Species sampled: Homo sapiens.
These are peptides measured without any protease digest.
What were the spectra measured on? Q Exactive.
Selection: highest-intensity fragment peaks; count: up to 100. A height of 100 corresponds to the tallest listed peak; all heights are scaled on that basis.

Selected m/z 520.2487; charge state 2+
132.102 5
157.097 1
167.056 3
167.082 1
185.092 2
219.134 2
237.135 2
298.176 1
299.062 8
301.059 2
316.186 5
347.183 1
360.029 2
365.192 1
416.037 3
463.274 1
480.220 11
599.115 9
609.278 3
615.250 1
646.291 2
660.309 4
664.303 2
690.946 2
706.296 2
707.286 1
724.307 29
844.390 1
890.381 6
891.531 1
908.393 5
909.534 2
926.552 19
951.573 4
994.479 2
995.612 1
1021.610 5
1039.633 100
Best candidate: M[+15.9949]PHVQDPSL
Assignment confidence: near certain, 99%
PTMs: oxidation on M1 | Calculated mass: 1038.4804 Da | Precursor error: +2.3 ppm | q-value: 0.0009 | Protein match: Receptor-type tyrosine-protein phosphatase F (PTPRF, P10586) | Residues: 1120-1128 | Protein's organism: Homo sapiens
Labelled peaks: y1 at 132.102; y2 at 219.134; y3 at 316.186; b5 at 609.278; b6 at 724.307; b8 at 908.393; y3-H2O at 298.176; b6-CH4SO at 660.309; b6-H2O at 706.296; b6-NH3 at 707.286; b8-CH4SO at 844.390; b8-H2O at 890.381; internal-HVQ at 365.192; internal-HVQD at 480.220